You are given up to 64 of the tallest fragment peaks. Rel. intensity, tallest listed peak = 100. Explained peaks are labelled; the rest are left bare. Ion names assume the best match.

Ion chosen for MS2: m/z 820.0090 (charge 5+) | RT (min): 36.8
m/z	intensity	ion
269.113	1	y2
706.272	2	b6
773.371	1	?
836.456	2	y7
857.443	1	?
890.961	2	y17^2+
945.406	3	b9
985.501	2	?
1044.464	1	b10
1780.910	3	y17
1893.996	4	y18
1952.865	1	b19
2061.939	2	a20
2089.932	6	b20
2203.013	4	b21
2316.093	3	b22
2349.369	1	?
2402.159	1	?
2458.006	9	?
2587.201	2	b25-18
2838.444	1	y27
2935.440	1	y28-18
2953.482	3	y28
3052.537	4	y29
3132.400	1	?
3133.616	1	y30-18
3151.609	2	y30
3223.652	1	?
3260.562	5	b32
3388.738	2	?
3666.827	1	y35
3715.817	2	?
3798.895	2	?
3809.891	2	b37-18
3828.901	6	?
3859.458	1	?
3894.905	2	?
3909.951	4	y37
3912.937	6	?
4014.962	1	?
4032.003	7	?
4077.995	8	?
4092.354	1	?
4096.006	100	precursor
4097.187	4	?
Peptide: ADDKEM[+15.9949]PAAVVDGHDQVTGHIISTTIGGKNGEPKQTISY [0.90]
Modifications: oxidation on M6 | Chemical formula: C174H279N49O63S | Calculated mass: 4094.9855 Da | Precursor error: +5.6 ppm | Intensity explained: 72% | Observed mass: 4095.009 Da | Order not shown by the fragments: A1-D2, D3-K4, E5-M6, P7-A9, G13-G19, S23-E32, P33-I37, S38-Y39

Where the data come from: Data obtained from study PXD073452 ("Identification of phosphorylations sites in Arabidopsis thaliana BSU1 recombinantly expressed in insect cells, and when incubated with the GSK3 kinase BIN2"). The sample comes from Arabidopsis thaliana. Digestion protease: chymotrypsin.